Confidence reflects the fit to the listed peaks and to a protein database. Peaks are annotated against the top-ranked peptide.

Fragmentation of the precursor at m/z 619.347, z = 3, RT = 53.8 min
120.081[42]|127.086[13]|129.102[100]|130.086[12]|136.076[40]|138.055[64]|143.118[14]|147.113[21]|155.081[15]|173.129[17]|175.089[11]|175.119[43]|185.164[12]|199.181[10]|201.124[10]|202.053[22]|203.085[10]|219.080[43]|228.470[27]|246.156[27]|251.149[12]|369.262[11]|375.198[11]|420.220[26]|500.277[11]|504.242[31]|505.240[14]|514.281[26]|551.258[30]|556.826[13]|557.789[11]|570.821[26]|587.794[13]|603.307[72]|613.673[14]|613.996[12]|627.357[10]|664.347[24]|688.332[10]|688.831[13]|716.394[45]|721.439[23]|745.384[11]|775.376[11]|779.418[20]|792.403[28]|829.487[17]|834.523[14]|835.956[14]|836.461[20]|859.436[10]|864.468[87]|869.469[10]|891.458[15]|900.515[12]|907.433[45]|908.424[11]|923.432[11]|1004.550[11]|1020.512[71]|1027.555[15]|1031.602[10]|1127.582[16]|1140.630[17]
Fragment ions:
175.119: y1+ +R
246.156: y2+ +A
375.198: y3+ +E
504.242: y4+ +E
603.307: y5+ +V
716.394: y6+ +I
829.487: y7+ +L
900.515: y8+ +A
779.418: y14++
835.956: y15++ +L
864.468: y16++ +G
1027.555: b10+
514.281: b10++
1140.630: b11+ +L
570.821: b11++
627.357: b12++ +I
613.673: precursor-NH3+++
836.461: y15++ 13C
Match: KGLTEREAAALIVEEAR
Conf.: almost certain
Competing matches: none in contention
Mods: none
Formula: C79H138N24O27
Theoretical neutral mass: 1855.0163 Da
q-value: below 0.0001
Species: Homo sapiens
Residues the ladder does not order: T4-A9
Probably co-isolated: AM(+15.99)LDQLMGTSR/2 at m/z 619.80, with b2+ 219.080, y4+ 420.220, y5+ 551.258, y6+ 664.347, b6+ 688.332, y7+ 792.403, y8+ 907.433, y9+ 1020.512

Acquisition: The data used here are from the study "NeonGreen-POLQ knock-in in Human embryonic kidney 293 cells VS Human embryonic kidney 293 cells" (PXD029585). The biological material was derived from Homo sapiens. Experimental condition: strain: HEK-293T; material: nuclear extract; extract: mNeonGreen-Trap immunoprecipitation. Enzyme: trypsin. Precursors were fragmented using HCD; instrument: Orbitrap Exploris 480.